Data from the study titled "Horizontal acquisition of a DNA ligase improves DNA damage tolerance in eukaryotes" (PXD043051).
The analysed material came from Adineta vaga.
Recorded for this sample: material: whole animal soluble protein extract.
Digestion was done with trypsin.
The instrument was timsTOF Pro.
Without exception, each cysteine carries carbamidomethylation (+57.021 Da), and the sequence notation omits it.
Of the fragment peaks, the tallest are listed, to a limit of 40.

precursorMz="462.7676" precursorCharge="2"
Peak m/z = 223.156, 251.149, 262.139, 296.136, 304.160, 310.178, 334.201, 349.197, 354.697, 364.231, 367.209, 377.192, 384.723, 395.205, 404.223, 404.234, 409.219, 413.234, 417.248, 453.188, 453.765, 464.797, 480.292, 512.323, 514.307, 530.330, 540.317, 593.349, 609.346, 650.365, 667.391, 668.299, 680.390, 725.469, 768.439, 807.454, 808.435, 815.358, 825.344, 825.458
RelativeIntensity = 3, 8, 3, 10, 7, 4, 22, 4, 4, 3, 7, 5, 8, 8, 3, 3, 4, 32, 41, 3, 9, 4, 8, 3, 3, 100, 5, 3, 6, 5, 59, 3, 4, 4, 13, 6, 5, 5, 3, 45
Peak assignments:
internal HL-28	223.156
internal HL	251.149
internal GTH	296.136
y2	304.160
y5(2+)	334.201
a4	367.209
b4-18	377.192
y6(2+)	384.723
b4	395.205
internal GTHL	409.219
y7(2+)	413.234
y3	417.248
p-18(2+)	453.765
y4-18	512.323
y4	530.330
y5-17	650.365
y5	667.391
y6	768.439
y7-18	807.454
y7-17	808.435
y7	825.458
Call: VGTHLLER (very strong, 99%)
Mods: none
Chemical formula: C40H69N13O12
Monoisotopic mass: 923.5189 Da
Mass error: +1.9 ppm
Share of listed intensity explained: 84%
Residues the ladder does not order: E7-R8